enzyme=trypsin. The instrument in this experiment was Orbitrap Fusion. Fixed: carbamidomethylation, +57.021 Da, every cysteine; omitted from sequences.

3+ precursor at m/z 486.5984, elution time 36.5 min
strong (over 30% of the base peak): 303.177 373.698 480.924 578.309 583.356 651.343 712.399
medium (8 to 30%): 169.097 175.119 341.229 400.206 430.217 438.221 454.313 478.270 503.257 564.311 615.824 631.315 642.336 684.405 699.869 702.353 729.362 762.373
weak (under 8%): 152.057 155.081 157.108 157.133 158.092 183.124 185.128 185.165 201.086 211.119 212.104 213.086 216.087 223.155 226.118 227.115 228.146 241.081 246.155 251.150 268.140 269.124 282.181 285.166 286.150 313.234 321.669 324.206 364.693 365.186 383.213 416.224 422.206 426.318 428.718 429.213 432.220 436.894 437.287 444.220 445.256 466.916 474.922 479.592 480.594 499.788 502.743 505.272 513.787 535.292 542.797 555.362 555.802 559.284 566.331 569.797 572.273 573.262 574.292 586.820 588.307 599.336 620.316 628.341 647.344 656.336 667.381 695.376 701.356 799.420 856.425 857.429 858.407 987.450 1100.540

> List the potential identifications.
RAILEESRAEQR 0.99

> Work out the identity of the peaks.
175.119 = y1 +R; 303.177 = y2 +Q; 432.220 = y3 +E; 503.257 = y4 +A; 373.698 = y6 2+ +SR; 438.221 = y7 2+ +E; 502.743 = y8 2+ +E; 559.284 = y9 2+ +L; 615.824 = y10 2+ +I; 651.343 = y11 2+ +A; 228.146 = b2 +RA; 341.229 = b3 +I; 454.313 = b4 +L; 583.356 = b5 +E; 712.399 = b6 +E; 478.270 = b8 2+ +SR; 513.787 = b9 2+ +A; 578.309 = b10 2+ +E; 642.336 = b11 2+ +Q; 157.108 = y1-H2O; 158.092 = y1-NH3; 285.166 = y2-H2O; 286.150 = y2-NH3; 321.669 = y5-NH3 2+; 729.362 = y6-NH3; 364.693 = y6-H2O 2+; 365.186 = y6-NH3 2+; 857.429 = y7-H2O; 858.407 = y7-NH3; 429.213 = y7-H2O 2+; 987.450 = y8-NH3; 1100.540 = y9-NH3; 211.119 = b2-NH3; 324.206 = b3-NH3; 437.287 = b4-NH3; 566.331 = b5-NH3; 695.376 = b6-NH3; 505.272 = b9-NH3 2+; 569.797 = b10-NH3 2+; 313.234 = a3; 426.318 = a4; 555.362 = a5; 684.405 = a6; 480.594 = prec-H2O 3+; 480.924 = prec-NH3 3+; 157.133 = int AI-CO; 185.128 = int AI; 201.086 = int AE; 444.220 = int ESRA
Likely co-fragmented peptide: LGPAGEAQAR [z=2] - 246.155 = y2; 574.292 = y5; 631.315 = y6; 702.353 = y7; 856.425 = y9